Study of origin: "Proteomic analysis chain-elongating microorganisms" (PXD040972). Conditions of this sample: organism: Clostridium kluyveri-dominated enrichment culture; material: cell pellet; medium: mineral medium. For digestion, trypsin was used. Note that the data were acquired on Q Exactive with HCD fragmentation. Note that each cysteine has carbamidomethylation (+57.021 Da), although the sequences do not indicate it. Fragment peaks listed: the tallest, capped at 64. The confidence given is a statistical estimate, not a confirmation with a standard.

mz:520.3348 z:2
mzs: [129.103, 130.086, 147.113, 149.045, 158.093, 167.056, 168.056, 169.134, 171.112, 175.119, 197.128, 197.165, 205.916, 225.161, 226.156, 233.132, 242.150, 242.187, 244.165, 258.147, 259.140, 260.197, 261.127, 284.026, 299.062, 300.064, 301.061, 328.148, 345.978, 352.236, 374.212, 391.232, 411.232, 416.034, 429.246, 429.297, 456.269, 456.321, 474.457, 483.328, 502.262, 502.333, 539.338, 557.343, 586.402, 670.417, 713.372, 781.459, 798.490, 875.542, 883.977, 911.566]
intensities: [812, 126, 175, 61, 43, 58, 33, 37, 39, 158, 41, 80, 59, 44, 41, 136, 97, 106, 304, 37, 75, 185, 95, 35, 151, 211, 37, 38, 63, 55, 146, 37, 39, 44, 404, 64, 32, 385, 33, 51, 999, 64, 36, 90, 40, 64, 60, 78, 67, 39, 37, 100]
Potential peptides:
1) KLQLKPGQK | 99%
Chemical formula: C47H86N14O12
Bond coverage: 6 of 8
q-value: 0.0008
Residues the ladder does not order: P6-Q8
Marked peaks: 129.103 = y1-H2O; 130.086 = y1-NH3; 147.113 = y1; 225.161 = b2-NH3; 242.187 = b2; 258.147 = y2-NH3; 352.236 = b3-H2O; 391.232 = y7-NH3++; 411.232 = y4-H2O; 429.246 = y4; 483.328 = b4; 557.343 = y5; 670.417 = y6; 781.459 = y7-NH3; 798.490 = y7; 875.542 = b8-H2O; 911.566 = y8